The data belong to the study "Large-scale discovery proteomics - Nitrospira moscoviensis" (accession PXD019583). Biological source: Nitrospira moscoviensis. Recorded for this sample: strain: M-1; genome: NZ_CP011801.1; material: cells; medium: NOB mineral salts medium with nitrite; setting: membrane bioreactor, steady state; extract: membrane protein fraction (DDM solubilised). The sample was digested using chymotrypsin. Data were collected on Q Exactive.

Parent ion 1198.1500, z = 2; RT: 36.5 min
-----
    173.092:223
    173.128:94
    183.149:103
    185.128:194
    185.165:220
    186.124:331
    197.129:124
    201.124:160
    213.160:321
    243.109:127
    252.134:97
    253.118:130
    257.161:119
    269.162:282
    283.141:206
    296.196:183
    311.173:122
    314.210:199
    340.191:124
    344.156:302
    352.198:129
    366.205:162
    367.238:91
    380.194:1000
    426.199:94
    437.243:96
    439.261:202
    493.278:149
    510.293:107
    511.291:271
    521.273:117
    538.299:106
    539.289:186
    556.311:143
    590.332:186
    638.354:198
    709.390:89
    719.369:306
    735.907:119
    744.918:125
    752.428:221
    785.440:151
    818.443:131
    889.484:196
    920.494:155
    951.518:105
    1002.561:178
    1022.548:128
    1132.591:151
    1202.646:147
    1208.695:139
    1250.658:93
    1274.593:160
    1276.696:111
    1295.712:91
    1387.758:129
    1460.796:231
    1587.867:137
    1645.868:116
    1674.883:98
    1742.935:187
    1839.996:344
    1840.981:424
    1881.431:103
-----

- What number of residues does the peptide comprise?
  Number of residues: 24.

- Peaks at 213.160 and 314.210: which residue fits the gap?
  The spacing of 101.050 matches threonine (T), whose residue mass is 101.048.

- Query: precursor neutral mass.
  2394.285 Da, which is the difference m/z − 1.00728 multiplied by 2.

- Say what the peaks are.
  a2 (185.17); b2 (213.16); internal-AGN (243.11); internal-PPG (252.13); y2 (253.12); internal-AGK (257.16); internal-PGQ (283.14); b3-H2O (296.20); b3 (314.21); internal-TAGN (344.16); b4-H2O (367.24); internal-PPGQ (380.19); internal-PGQPI (493.28); internal-PIEVA (510.29); b6-H2O (538.30); b6-NH3 (539.29); b6 (556.31); internal-PPGQPI (590.33); y6 (638.35); y7 (709.39); y18++ (920.49); y9 (951.52); y10 (1022.55); y23-H2O++ (1132.59); y12 (1250.66); y14 (1460.80); y16 (1645.87); y17 (1742.94); y18 (1840.00)

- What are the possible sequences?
  IVTAGNPPGQPIEVALEAGKTVSF
Probability correct: 0.99

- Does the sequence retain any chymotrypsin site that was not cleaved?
  Cleavage was missed after L16, for a total of 1.

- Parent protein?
  Plastocyanin-like domain-containing protein (NITMOv2_3660, A0A0K2GHG0), residues 1021 to 1044.

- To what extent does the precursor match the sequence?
  Calculated m/z 1198.1470 implies an error of +2.5 ppm.

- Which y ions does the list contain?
  y2, y6, y7, y9, y10, y12, y14, y16, y17 and y18.